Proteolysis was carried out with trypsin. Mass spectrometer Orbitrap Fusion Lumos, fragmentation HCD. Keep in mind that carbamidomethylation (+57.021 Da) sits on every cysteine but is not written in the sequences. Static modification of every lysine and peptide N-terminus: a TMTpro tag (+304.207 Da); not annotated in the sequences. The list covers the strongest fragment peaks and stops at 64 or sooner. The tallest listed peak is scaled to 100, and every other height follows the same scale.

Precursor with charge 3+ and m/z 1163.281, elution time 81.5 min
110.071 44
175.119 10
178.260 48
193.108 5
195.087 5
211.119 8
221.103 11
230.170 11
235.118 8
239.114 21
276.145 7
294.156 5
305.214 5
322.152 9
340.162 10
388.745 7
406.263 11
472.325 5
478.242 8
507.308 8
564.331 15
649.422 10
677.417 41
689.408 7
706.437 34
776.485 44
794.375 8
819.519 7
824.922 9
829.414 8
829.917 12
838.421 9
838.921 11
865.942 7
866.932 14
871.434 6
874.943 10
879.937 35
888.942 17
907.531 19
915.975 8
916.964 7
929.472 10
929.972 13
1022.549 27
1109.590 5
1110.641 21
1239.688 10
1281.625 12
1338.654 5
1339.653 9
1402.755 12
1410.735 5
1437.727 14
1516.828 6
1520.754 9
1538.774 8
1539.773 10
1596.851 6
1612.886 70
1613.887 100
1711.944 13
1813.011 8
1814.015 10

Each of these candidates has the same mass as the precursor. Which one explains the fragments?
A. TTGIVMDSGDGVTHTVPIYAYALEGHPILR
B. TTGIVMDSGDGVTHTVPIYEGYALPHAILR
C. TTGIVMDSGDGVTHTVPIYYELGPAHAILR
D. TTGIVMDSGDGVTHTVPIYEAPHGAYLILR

Answer B: TTGIVMDSGDGVTHTVPIYEGYALPHAILR. Count the b and y ions that match: 20 for A, 24 for B, 21 for C and 21 for D.

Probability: 99%
Peak identities: 110.07 [immonium H], 175.12 [y1], 211.12 [int TH-CO], 221.10 [int TH-H2O], 235.12 [int PH], 239.11 [int TH], 305.21 [intact tag], 322.15 [int THT-H2O], 340.16 [int THT], 406.26 [b1], 472.33 [y4], 507.31 [b2], 564.33 [b3], 649.42 [a4], 677.42 [b4], 689.41 [y6-NH3], 706.44 [y6], 776.49 [b5], 819.52 [y7], 829.41 [b14-H2O^2], 829.92 [b14-H2O^2 M+1], 838.42 [b14^2], 838.92 [b14^2 M+1], 879.94 [b15-H2O^2], 888.94 [b15^2], 907.53 [b6], 929.47 [b16-H2O^2], 929.97 [b16-H2O^2 M+1], 1022.55 [b7], 1109.59 [b8], 1110.64 [y10], 1239.69 [y11], 1281.63 [b10], 1338.65 [b11], 1402.76 [y12], 1437.73 [b12], 1520.75 [b13-H2O], 1538.77 [b13], 1539.77 [b13 M+1], 1612.89 [y14], 1613.89 [y14 M+1], 1711.94 [y15], 1813.01 [y16], 1814.02 [y16 M+1]